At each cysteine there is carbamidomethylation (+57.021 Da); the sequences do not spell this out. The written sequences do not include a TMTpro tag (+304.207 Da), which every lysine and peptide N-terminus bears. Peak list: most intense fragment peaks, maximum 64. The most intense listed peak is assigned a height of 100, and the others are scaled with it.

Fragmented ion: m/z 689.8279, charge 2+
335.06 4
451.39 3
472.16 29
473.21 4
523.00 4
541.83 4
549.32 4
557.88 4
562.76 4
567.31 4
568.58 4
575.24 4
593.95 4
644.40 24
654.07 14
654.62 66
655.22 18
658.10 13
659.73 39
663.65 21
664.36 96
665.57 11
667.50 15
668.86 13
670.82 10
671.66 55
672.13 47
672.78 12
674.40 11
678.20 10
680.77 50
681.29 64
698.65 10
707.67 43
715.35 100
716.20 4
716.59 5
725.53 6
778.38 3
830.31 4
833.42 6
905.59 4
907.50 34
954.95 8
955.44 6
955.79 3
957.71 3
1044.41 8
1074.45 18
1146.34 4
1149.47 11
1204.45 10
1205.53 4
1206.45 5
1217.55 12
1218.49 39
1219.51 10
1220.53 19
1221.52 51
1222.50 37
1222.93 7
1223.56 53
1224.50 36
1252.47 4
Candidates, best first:
#1 PFDNEHCR | near certain
Monoisotopic mass: 1377.6420 Da; Explained intensity: 29%; Stretches of unproven order: P1-F2
Interpreted peaks: 335.06 y2 | 472.16 y3 | 715.35 y5 | 830.31 y6 | 549.32 b2 | 664.36 b3 | 778.38 b4 | 907.50 b5 | 1044.41 b6 | 1204.45 b7 | 680.77 prec-H2O^2+ | 473.21 y3 13C | 716.20 y5 13C | 1205.53 b7 13C

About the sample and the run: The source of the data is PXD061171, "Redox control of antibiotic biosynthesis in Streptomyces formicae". Biological source: Streptomyces formicae. Sample conditions: material: whole-cell biomass; medium: SFM agar; time: 5 days growth. The digestion used trypsin. Measured on Orbitrap Eclipse (CID). Low-resolution MS/MS; allow 0.5 m/z on fragment masses.